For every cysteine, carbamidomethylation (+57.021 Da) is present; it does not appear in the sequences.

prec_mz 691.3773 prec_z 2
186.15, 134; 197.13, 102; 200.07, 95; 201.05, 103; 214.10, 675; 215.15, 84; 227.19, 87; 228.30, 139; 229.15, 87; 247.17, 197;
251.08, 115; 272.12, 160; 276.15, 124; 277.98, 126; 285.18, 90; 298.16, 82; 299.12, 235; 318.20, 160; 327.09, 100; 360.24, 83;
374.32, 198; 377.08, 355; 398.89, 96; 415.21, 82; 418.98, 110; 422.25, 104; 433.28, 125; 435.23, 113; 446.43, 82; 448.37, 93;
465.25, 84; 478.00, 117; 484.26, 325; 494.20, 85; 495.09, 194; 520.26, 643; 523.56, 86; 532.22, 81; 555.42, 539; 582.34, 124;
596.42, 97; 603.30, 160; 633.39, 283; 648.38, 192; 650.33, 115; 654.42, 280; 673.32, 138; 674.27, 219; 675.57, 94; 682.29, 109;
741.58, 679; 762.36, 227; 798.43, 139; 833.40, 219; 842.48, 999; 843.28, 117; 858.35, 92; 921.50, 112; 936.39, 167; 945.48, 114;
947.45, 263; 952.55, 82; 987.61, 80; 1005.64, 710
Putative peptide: VNYYTSVAPVLR 0.99
Chemical formula: C64H100N16O18
Explained intensity: 41%
Cleavages seen: 7 of 11
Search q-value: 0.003
Protein's organism: Mus musculus
Precursor neutral mass: 1380.740 Da
Peptide ends: one end was not made by the enzyme
Residues the ladder does not order: V1-N2, P9-R12
Labelled peaks: 484.26 is y4+, 555.42 is y5+, 654.42 is y6+, 741.58 is y7+, 842.48 is y8+, 1005.64 is y9+, 214.10 is b2+, 377.08 is b3+, 197.13 is b2-NH3+, 360.24 is b3-NH3+, 186.15 is a2+, 682.29 is precursor-H2O++

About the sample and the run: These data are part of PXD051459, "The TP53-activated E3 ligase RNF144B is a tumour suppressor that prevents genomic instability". The biological material was derived from Mus musculus. Experimental condition: material: oncogene-expressing (E1A, HRas G12V) mouse embryonic fibroblasts; genotype: Rnf144b knockdown (shRNA); medium: DMEM with 10% FBS. Protein cleavage by trypsin. How were the spectra acquired? On Orbitrap Eclipse, using HCD. The fragment scans are low resolution (about ±0.5 m/z).